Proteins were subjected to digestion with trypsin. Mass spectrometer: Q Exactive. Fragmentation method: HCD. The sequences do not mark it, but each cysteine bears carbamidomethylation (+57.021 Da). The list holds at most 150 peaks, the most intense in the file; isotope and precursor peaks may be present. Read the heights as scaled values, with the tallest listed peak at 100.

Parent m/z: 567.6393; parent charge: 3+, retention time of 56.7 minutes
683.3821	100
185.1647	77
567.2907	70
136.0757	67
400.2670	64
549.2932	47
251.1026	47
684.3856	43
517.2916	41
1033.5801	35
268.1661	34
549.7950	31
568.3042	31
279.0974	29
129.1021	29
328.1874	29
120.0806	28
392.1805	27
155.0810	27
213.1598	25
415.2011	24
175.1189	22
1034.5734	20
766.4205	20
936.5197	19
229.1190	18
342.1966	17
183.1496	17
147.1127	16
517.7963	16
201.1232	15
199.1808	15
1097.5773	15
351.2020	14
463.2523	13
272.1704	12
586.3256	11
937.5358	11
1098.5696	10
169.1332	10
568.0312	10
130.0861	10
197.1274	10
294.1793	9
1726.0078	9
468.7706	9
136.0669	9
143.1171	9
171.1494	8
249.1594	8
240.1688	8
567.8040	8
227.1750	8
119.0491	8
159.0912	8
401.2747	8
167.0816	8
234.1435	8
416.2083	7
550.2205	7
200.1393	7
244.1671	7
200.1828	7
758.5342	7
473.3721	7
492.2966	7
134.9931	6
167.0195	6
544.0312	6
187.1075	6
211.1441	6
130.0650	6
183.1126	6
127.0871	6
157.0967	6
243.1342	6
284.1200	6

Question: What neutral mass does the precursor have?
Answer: The calculation (m/z − 1.00728) × 3 returns 1699.896 Da.

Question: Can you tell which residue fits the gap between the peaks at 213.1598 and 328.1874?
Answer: Measured gap 115.0276 versus residue mass 115.0269: a match to aspartate (D).

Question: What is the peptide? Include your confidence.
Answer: VLDYLPGLM[Oxidation]PADKPR, probability 0.99

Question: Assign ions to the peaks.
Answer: int(PG-CO) = 127.09, imm. Y = 136.08, int(PG) = 155.08, y1 = 175.12, int(LP-CO) = 183.15, a2 = 185.16, int(LD-CO) = 201.12, int(LP) = 211.14, b2 = 213.16, int(LD) = 229.12, int(DY-CO) = 251.10, int(LPG) = 268.17, y2 = 272.17, int(DY) = 279.10, b3 = 328.19, y6 2+ = 342.20, int(LDY) = 392.18, y3 = 400.27, int(PGLM[Oxidation]) = 415.20, int(PGLM[Oxidation]) isotope = 416.21, y8-H2O 2+ = 463.25, y10-CH4SO 2+ = 517.29, y10-CH4SO 2+ isotope = 517.80, y10 2+ = 549.29, y10 2+ isotope = 549.80, y5 = 586.33, y6 = 683.38, y6 isotope = 684.39, y7-CH4SO = 766.42, y9-CH4SO = 936.52, y10-CH4SO = 1033.58, y10 = 1097.58

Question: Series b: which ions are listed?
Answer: b2 and b3.

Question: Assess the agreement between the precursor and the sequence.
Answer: Taking 567.6395 as the calculated m/z, the error equals -0.4 ppm.

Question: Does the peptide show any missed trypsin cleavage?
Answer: No site was missed.